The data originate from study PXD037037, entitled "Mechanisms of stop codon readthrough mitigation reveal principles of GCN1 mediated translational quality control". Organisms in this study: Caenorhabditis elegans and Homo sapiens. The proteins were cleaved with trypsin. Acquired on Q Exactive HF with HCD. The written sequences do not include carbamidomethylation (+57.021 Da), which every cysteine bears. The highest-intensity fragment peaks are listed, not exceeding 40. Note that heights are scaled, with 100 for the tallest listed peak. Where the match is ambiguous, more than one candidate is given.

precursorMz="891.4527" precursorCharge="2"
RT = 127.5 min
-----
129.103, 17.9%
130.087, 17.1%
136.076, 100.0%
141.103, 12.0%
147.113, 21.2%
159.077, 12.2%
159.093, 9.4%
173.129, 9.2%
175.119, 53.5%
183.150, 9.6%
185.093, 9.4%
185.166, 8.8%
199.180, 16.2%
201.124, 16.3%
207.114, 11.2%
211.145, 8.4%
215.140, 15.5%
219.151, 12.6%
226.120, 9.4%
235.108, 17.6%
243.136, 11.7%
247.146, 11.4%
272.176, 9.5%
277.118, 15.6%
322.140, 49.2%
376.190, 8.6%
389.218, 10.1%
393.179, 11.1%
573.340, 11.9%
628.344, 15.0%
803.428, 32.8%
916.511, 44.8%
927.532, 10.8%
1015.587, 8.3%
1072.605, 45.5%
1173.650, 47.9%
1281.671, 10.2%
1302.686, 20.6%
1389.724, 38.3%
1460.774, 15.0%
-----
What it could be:
#1 SAYASETGVLTEAIVDR 0.99
Mods: none
Elemental formula: C76H124N20O29
Error: +3.7 ppm
Cleavages seen: 12 of 16
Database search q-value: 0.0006
Protein match: ATPase family AAA domain-containing protein 3 (atad-3, Q20748)
Location: 539-555
Species: Caenorhabditis elegans
Measured neutral mass: 1780.891 Da
Termini: one end was not made by the enzyme
Order not fixed by the main ion series: S1-A2, T11-E12, A13-I14, V15-D16
Ion assignments: imm(Y) 136.076; b2+ 159.077; y1+ 175.119; internal AY-CO 207.114; internal LT 215.140; internal AY 235.108; b3+ 322.140; y3+ 389.218; b4+ 393.179; y5+ 573.340; y7+ 803.428; y8+ 916.511; y9+ 1015.587; y10+ 1072.605; y11+ 1173.650; y12+ 1302.686; y13+ 1389.724; y14+ 1460.774